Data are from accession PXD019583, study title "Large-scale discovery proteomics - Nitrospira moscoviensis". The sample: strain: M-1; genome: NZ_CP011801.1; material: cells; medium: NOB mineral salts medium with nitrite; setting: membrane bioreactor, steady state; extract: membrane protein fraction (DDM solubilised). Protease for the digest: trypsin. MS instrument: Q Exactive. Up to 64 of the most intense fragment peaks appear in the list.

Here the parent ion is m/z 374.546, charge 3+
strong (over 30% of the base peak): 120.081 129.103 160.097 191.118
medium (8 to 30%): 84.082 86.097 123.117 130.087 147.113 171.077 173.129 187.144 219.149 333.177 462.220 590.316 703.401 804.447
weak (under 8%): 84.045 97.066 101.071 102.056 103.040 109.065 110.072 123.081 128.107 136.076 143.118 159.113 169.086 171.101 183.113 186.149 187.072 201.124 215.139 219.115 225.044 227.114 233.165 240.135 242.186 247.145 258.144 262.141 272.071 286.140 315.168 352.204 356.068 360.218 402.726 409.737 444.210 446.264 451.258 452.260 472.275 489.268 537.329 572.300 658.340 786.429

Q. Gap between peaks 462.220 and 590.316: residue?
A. The match is lysine (K): gap 128.096, residue mass 128.095.

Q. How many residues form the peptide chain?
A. Its length is 10 residues.

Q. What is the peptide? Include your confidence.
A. AFVTLKEGEK
ID confidence: almost certain

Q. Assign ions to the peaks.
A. 84.045 immonium E-H2O; 84.082 immonium K-NH3; 86.097 immonium L/I; 102.056 immonium E; 120.081 immonium F; 129.103 y1-H2O+; 130.087 y1-NH3+; 147.113 y1+; 173.129 internal VT-CO; 183.113 internal VT-H2O; 187.072 internal EG; 187.144 internal TL-CO; 191.118 a2+; 201.124 internal VT; 215.139 internal TL; 219.115 b2+; 219.149 internal FV-CO; 242.186 internal LK; 247.145 internal FV; 258.144 y2-H2O+; 315.168 y3-H2O+; 333.177 y3+; 352.204 y6++; 402.726 y7++; 444.210 y4-H2O+; 452.260 y8++; 462.220 y4+; 472.275 internal TLKE; 572.300 y5-H2O+; 590.316 y5+; 703.401 y6+; 804.447 y7+

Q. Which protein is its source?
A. Large ribosomal subunit protein uL23 (rplW, A0A0K2G9I7), residues 81 to 90.

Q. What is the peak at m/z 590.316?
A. For m/z 590.316, the assignment is y5+: the last 5 residues (KEGEK), charge 1+.

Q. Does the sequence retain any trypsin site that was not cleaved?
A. The peptide has 1, after K6.

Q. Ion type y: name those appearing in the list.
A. y1, y3, y4, y5, y6, y7 and y8.